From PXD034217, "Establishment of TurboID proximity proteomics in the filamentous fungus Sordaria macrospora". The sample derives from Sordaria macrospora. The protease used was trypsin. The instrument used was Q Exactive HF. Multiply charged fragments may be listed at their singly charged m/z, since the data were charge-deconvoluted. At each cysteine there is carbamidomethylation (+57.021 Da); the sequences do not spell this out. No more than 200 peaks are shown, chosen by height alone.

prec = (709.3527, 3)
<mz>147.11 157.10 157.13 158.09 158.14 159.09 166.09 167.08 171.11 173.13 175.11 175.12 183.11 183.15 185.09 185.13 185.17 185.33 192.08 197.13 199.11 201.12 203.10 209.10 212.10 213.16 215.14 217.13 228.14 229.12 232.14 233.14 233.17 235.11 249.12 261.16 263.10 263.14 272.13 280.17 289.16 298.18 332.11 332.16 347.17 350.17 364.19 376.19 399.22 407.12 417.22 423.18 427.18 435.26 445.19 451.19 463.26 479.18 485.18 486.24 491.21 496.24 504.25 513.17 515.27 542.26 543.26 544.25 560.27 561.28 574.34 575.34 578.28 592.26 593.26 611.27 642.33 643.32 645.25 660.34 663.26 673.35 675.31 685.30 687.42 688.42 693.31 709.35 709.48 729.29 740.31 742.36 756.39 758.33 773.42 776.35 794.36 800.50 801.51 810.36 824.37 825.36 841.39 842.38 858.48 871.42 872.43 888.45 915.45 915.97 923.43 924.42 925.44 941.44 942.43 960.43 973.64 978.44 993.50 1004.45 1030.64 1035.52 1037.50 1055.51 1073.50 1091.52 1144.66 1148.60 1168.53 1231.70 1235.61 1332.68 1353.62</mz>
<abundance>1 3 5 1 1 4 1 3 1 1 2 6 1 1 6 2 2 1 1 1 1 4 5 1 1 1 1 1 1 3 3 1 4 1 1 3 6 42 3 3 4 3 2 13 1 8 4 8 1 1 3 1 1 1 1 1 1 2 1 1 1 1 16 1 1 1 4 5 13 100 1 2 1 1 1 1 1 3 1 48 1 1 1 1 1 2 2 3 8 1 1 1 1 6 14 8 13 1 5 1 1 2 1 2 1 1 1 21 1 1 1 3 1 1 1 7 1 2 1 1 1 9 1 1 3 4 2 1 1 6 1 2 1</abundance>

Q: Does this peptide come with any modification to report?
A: None to report.

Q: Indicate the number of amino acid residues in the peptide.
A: 19 residues in total.

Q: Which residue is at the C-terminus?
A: R, that is, arginine.

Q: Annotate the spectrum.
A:
  175.12 y1
  289.16 y2
  417.22 y3
  504.25 y4
  561.28 y5
  660.34 y6
  773.42 y7
  888.45 y8
  1035.52 y9
  1148.60 y10
  1332.68 y12
  203.10 b2
  350.17 b3
  463.26 b4
  578.28 b5
  693.31 b6
  794.36 b7
  978.44 b9
  1091.52 b10
  1353.62 b12
  158.09 y1-NH3
  272.13 y2-NH3
  486.24 y4-H2O
  543.26 y5-H2O
  544.25 y5-NH3
  642.33 y6-H2O
  643.32 y6-NH3
  756.39 y7-NH3
  871.42 y8-NH3
  185.09 b2-H2O
  332.16 b3-H2O
  560.27 b5-H2O
  675.31 b6-H2O
  776.35 b7-H2O
  960.43 b9-H2O
  1073.50 b10-H2O
  175.11 a2
  435.26 a4
  709.35 prec 3+
  157.10 VG internal
  171.11 TP-CO internal
  173.13 SL-CO internal
  183.11 SL-H2O internal
  185.17 LV-CO internal
  199.11 TP internal
  201.12 SL internal
  213.16 LV internal
  229.12 ID internal
  233.17 FI-CO internal
  235.11 FD-CO internal
  249.12 TF internal
  261.16 FI internal
  263.10 FD internal
  280.17 PSL-H2O internal
  298.18 PSL internal
  332.11 DDT internal
  376.19 FID internal
  491.21 FIDD internal
  673.35 PSLFDL internal

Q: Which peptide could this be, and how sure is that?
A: TTFIDDTPSLFDLVGSQNR
Confidence: 99%
Runners-up: none

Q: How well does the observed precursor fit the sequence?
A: The calculated m/z comes out at 709.3515, for an error of +1.6 ppm.

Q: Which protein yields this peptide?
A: Pyruvate carboxylase (SMACR_05967, A0A8S8ZUM7), residues 442 to 460.

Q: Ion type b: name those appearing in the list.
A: b2, b3, b4, b5, b6, b7, b9, b10 and b12.

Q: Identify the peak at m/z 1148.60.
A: m/z 1148.60 corresponds to y10, i.e. the last 10 residues (LFDLVGSQNR), charge 1+.